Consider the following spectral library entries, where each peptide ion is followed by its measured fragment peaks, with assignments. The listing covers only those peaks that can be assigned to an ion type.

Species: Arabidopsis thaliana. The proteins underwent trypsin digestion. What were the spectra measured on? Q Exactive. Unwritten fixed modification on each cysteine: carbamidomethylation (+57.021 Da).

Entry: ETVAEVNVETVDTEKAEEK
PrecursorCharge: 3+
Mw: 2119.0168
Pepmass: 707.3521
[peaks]
129.103 32 = y(1)-H2O+,
143.119 15 = internal-VA-CO,
147.114 23 = y(1)+,
171.114 27 = internal-VA,
173.093 19 = internal-AE-CO,
173.129 24 = internal-TV-CO,
183.114 13 = internal-TV-H2O,
186.125 45 = internal-VN-CO,
201.088 81 = internal-AE,
201.123 30 = internal-TV,
203.104 34 = y(3)++,
213.088 92 = b(2)-H2O+,
214.120 78 = internal-VN,
229.120 17 = internal-EV,
231.099 42 = b(2)+,
258.147 25 = y(2)-H2O+,
276.158 23 = y(2)+,
300.157 43 = internal-VAE,
312.157 100 = b(3)-H2O+,
325.152 26 = internal-EVN-H2O,
330.168 20 = b(3)+,
343.163 39 = internal-EVN,
383.194 44 = b(4)-H2O+,
442.233 15 = internal-EVNV,
476.238 26 = y(4)+,
512.240 15 = b(5)-H2O+,
575.289 13 = y(10)++,
604.334 25 = y(5)+,
630.807 13 = y(11)-H2O++,
639.812 28 = y(11)++,
689.346 25 = y(12)++,
733.375 13 = y(6)+,
737.856 13 = y(13)-NH3++,
746.367 51 = y(13)++,
795.902 40 = y(14)++,
834.427 40 = y(7)+,
860.422 34 = y(15)++,
895.940 31 = y(16)++,
949.453 72 = y(8)+,
1048.521 47 = y(9)+,
1149.570 83 = y(10)+,
1260.608 27 = y(11)-H2O+,
1278.612 94 = y(11)+,
1377.681 26 = y(12)+,
1491.726 20 = y(13)+
Confidence in the match: very strong, 99%

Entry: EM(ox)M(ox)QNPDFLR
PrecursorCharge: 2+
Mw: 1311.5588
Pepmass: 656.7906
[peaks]
120.082 12 = imm. F,
175.120 31 = y(1)+,
213.088 8 = b(2)-CH4SO+,
259.076 28 = b(2)-H2O+,
277.087 8 = b(2)+,
288.204 12 = y(2)+,
406.113 19 = b(3)-H2O+,
423.138 11 = internal-M(ox)M(ox)Q,
435.274 33 = y(3)+,
550.297 7 = y(4)+,
647.355 100 = y(5)+,
744.374 7 = y(6)-NH3+,
761.398 40 = y(6)+,
872.431 16 = y(7)-NH3+,
889.459 19 = y(7)+,
972.499 18 = y(8)-CH4SO+,
1036.497 9 = y(8)+
Confidence in the match: very strong, 99%